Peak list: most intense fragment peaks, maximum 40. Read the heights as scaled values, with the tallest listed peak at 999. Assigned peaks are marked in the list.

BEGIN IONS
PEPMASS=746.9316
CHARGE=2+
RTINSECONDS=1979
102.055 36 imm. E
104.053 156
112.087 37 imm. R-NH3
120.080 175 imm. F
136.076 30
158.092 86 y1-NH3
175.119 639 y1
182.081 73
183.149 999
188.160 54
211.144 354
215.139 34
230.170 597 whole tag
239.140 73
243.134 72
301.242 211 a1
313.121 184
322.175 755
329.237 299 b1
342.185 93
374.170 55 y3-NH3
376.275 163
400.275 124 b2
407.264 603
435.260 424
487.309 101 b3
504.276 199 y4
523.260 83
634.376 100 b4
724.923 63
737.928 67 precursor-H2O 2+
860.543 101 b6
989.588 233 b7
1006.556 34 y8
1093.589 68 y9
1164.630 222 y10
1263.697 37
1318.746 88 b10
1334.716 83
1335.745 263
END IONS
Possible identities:
* [TMT6plex]-VASFLLELTDR (almost certain, 99%)
Modifications: a TMT 6/10/11-plex tag on the N-terminus; Monoisotopic mass: 1491.8500 Da; Precursor error: -0.9 ppm; Matched intensity: 43%; Bond coverage: 7 of 10; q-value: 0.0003; Observed mass: 1491.849 Da

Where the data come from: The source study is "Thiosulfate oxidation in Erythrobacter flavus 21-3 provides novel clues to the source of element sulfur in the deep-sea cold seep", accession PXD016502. Organism(s): Qipengyuania flava. The sample: strain: 21-3; genome: CP032228; material: cells; genotype: wild type; medium: 2216E marine broth in artificial seawater. Protein cleavage by trypsin. Mass spectrometer: Q Exactive Plus. Fragmentation method: HCD.